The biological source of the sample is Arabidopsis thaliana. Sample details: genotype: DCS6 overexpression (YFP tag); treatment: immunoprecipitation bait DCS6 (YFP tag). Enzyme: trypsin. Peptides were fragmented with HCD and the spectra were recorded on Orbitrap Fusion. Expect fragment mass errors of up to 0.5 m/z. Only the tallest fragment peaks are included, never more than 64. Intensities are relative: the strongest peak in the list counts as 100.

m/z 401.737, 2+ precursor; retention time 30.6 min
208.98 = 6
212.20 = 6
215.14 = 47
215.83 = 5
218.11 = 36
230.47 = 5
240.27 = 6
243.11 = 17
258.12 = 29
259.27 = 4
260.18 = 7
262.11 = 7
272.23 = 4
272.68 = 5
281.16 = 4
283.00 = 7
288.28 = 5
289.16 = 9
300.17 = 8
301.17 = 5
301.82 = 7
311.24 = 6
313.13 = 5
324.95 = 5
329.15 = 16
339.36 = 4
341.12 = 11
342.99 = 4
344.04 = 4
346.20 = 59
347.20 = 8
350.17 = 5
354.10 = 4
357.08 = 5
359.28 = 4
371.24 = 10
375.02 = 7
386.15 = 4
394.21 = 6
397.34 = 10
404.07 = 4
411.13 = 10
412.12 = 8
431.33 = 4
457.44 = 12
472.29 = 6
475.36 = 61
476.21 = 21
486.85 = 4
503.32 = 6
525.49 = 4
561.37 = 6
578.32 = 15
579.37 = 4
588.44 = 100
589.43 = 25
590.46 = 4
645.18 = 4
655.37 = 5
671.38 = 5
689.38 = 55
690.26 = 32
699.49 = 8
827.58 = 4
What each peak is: 588.44 y(6); 475.36 y(5); 346.20 y(4); 689.38 y(7); 215.14 b(2); 218.11 y(2); 690.26 y(7) isotope; 589.43 y(6) isotope; 476.21 y(5) isotope; 329.15 y(4)-NH3; 289.16 y(3); 300.17 a(3); 671.38 y(7)-H2O; 272.23 y(3)-NH3
Peptide: LTIEGAAK, secure
Modifications: none; Chemical formula: C35H63N9O12; Observed mass: 801.459 Da